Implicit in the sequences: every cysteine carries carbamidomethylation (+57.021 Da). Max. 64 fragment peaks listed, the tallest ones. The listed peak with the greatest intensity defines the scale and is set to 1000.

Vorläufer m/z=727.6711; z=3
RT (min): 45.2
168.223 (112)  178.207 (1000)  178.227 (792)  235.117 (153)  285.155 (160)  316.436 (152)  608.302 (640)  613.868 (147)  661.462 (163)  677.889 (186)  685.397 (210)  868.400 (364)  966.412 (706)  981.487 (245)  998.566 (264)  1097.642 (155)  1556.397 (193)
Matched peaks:
y7: 868.400
y8 +L: 981.487
y10²⁺ +PH: 608.302
b6: 966.412
Suggested sequence: YCEK(+114.04)RDPHLACVAYER, 60% / anything else, 40%
Neutral mass: 2179.991 Da

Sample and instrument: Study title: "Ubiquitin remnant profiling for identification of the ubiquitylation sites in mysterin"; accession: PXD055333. Organism of origin: Homo sapiens. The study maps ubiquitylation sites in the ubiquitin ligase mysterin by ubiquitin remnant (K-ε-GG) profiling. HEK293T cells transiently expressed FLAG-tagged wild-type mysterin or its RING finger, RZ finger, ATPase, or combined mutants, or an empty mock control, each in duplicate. Conditions of this sample: strain: HEK293T; material: cells; genotype: mysterin RZ finger mutant (H4509A) overexpression; extract: K-ε-GG ubiquitin remnant peptide enrichment. Proteolysis was carried out with trypsin. Tandem mass spectra were obtained on Orbitrap Fusion Lumos by means of HCD fragmentation.